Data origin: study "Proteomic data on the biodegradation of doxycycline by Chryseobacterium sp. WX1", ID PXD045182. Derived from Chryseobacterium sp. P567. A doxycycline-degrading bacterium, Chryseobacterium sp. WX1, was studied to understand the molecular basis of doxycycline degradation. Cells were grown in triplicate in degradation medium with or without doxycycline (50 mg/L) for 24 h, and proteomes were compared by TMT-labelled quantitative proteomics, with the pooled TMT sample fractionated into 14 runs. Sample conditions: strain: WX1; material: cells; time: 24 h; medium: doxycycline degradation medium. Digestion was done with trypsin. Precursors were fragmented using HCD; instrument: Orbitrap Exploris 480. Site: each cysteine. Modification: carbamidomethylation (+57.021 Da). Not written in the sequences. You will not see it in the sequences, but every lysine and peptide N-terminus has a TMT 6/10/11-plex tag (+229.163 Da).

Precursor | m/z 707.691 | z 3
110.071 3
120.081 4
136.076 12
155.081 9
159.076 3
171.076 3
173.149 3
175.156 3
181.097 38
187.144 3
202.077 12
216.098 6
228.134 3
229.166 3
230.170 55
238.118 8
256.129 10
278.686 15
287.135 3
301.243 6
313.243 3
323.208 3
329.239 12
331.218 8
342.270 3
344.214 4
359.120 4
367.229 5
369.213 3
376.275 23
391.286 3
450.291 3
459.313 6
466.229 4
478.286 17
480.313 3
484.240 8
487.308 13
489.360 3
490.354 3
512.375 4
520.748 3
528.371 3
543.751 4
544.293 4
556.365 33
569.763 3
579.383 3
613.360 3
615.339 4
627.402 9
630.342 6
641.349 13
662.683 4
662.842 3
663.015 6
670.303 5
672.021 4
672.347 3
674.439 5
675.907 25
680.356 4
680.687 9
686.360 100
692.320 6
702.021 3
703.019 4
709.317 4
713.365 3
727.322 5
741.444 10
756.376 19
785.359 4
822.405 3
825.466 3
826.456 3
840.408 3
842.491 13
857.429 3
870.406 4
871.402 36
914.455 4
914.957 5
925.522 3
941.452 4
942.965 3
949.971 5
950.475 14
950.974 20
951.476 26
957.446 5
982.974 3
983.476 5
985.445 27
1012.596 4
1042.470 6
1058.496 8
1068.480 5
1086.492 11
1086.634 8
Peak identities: -
Candidate: unknown
Neutral mass: 2120.051 Da